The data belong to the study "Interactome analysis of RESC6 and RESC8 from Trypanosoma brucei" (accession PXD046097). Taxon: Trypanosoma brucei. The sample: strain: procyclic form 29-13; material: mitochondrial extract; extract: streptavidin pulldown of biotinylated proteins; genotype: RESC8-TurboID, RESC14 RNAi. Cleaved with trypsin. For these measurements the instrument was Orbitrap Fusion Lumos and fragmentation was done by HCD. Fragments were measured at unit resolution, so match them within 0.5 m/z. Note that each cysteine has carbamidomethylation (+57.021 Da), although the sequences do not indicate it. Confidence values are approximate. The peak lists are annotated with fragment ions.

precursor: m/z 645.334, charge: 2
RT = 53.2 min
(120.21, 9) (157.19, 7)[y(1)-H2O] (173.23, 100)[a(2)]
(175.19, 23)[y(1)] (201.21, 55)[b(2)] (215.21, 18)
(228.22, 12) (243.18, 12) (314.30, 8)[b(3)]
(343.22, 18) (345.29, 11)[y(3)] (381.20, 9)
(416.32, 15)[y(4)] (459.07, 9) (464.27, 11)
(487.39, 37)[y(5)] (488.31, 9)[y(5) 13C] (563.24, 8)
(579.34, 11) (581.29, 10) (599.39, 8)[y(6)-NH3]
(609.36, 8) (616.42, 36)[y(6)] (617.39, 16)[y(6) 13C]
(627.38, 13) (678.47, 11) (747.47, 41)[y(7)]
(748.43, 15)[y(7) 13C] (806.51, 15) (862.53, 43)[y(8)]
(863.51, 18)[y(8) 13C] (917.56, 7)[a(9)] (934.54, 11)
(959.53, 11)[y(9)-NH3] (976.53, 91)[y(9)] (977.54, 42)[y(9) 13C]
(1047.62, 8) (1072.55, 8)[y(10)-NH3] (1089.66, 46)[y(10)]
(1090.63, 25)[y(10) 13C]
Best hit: SIINDMEAAAVR
Estimated confidence: secure, 99%
Theoretical neutral mass: 1288.6445 Da | Cleavages seen: 9 of 11 | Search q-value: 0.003 | Protein match: Acetyl-CoA carboxylase, putative (Tb08.10K10.720, Q57YR7) | Protein positions: 306-317 | Species: Trypanosoma brucei | Precursor neutral mass: 1288.653 Da | Cleavage: one end was not made by the enzyme | Stretches of unproven order: S1-I2, A10-V11